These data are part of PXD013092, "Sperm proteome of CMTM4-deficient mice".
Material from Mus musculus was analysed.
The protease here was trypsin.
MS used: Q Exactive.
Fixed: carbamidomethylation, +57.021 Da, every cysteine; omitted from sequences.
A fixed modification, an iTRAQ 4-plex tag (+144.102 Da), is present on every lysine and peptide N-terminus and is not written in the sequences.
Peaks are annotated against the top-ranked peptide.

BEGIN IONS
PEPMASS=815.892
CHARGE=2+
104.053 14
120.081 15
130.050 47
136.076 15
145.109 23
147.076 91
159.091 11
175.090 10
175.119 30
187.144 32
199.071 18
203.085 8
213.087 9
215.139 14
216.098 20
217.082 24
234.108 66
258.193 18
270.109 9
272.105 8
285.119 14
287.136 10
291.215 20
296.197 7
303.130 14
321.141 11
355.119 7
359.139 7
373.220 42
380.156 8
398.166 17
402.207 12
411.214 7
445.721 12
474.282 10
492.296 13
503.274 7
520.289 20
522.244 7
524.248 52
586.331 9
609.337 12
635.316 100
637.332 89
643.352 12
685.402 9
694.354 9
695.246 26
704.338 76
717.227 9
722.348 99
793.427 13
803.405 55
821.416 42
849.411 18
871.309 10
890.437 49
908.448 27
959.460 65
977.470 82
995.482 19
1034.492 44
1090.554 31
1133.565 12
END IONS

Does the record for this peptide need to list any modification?
None to report.

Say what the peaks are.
{"104.053": "immonium M", "120.081": "immonium F", "130.050": "y1-17", "145.109": "whole tag", "147.076": "y1", "175.090": "int MA-28", "203.085": "int MA", "216.098": "y2-18", "217.082": "y2-17", "234.108": "y2", "258.193": "b1", "303.130": "y3-18", "321.141": "y3", "373.220": "b2", "492.296": "a3", "520.289": "b3", "635.316": "b4", "694.354": "a5", "704.338": "b5-18", "722.348": "b5", "803.405": "b6-18", "821.416": "b6", "890.437": "b7-18", "908.448": "b7", "977.470": "b8-18", "995.482": "b8", "1090.554": "b9-18"}

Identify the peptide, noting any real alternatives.
IDFDSVSSIMASSQ (99%)

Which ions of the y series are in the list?
y1, y2 and y3.